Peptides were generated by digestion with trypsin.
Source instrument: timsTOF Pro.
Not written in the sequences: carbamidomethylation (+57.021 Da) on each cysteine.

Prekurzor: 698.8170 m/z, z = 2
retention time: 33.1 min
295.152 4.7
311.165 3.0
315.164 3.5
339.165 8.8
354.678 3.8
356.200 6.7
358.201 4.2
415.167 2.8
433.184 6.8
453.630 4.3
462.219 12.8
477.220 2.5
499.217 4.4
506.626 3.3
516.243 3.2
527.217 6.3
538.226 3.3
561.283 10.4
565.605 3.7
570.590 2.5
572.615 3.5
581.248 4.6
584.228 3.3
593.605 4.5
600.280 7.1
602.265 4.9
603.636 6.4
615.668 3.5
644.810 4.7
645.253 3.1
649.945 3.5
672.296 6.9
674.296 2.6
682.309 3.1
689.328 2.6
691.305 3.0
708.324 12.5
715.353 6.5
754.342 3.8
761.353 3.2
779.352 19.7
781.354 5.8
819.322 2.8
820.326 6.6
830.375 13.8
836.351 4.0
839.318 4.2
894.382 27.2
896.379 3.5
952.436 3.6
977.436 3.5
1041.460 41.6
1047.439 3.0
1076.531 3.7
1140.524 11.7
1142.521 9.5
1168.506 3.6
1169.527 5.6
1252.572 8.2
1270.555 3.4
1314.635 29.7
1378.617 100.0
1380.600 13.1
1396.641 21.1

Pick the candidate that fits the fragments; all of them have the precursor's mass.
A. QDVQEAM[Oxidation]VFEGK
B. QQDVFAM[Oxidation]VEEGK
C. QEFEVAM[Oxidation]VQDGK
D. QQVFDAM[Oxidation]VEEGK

D, peptide QQVFDAM[Oxidation]VEEGK. How many b and y ions match? 0 for A, 7 for B, 0 for C and 9 for D.

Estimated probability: 99%
Ions assigned:
| m/z | ion |
|---|---|
| 462.219 | y4 |
| 561.283 | y5 |
| 708.324 | y6 |
| 779.352 | y7 |
| 894.382 | y8 |
| 1041.460 | y9 |
| 1140.524 | y10 |
| 689.328 | b6 |
| 836.351 | b7 |
| 315.164 | y3-H2O |
| 691.305 | y6-NH3 |
| 761.353 | y7-H2O |
| 1076.531 | y10-CH4SO |
| 339.165 | b3-NH3 |
| 600.280 | b5-H2O |
| 672.296 | b6-NH3 |
| 819.322 | b7-NH3 |
| 1047.439 | b9-NH3 |
| 1396.641 | prec |